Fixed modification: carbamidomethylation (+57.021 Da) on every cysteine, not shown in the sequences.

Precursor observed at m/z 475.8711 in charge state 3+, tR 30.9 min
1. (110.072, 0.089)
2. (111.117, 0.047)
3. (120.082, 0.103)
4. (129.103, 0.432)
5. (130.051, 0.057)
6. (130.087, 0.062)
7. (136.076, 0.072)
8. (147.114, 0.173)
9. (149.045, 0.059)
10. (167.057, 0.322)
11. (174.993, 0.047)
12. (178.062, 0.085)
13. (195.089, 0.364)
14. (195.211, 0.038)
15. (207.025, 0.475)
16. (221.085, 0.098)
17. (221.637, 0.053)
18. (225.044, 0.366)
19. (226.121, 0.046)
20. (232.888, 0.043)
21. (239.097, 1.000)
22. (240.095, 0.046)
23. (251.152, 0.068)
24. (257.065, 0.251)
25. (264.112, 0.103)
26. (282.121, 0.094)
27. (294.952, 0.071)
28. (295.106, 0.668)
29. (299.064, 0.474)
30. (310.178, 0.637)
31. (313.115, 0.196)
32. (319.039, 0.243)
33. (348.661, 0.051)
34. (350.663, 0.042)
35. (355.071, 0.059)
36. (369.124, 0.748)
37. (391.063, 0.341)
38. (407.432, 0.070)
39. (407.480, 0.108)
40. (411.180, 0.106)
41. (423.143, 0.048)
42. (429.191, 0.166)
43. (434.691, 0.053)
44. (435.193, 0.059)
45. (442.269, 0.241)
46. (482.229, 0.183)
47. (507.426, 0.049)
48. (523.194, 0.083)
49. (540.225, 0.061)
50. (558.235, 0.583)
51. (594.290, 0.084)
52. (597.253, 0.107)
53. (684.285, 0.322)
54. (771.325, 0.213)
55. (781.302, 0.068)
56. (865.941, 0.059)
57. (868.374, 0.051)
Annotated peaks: 147.114 y(1) +K | 310.178 y(2) +Y | 482.229 y(4) +GD | 597.253 y(5) +D | 684.285 y(6) +S | 771.325 y(7) +S | 868.374 y(8) +P | 434.691 y(8)++ | 195.089 b(2) +GH | 282.121 b(3) +S | 429.191 b(4) +F | 558.235 b(5) +E | 129.103 y(1)-H2O | 130.087 y(1)-NH3 | 264.112 b(3)-H2O | 411.180 b(4)-H2O | 540.225 b(5)-H2O | 110.072 imm H | 120.082 imm F | 136.076 imm Y | 435.193 y(8)++ 13C
Rank 1: GHSFEPSSDGDYK 0.99
Monoisotopic mass: 1424.5844 Da | Error: +4.9 ppm | Share of listed intensity explained: 37% | Cleavages seen: 10 of 12 | Organism: Homo sapiens | Precursor neutral mass: 1424.591 Da

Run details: This one is from Homo sapiens. Method used for fragmentation: HCD.